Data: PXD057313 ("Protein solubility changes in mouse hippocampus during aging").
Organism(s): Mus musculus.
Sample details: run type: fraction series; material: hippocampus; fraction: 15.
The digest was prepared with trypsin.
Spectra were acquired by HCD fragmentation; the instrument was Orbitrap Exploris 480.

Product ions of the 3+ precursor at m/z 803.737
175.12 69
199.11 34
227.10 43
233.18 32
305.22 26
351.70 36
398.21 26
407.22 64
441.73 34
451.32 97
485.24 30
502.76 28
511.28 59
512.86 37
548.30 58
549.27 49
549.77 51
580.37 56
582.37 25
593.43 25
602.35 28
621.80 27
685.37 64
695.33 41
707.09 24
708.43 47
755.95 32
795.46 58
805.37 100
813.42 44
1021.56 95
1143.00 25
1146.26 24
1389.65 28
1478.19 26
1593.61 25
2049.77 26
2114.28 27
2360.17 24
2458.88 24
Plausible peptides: {"(tmtpro)-QDHQSSQSGEPESQEK(tmtpro)": "99%"}
Theoretical neutral mass: 2408.1701 Da
Share of listed intensity explained: 58%
Backbone bonds with an ion: 8 of 15
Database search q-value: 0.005
From protein: Pre-mRNA-splicing factor 38B (Prpf38b, Q80SY5)
Species: Mus musculus
Precursor neutral mass: 2408.189 Da
Fragment matches: 451.32 [y1], 1021.56 [y6], 407.22 [b4 2+], 685.37 [b3], 511.28 [y6 2+], 548.30 [b2], 795.46 [y4], 580.37 [y2], 549.77 [b7-H2O 2+ isotope], 549.27 [b7-H2O 2+], 708.43 [y3], 813.42 [b4], 227.10 [int EP], 441.73 [b5-H2O 2+], 199.11 [int EP-CO], 485.24 [b6-H2O 2+], 621.80 [b9-NH3 2+], 305.22 [whole tag], 398.21 [b4-H2O 2+]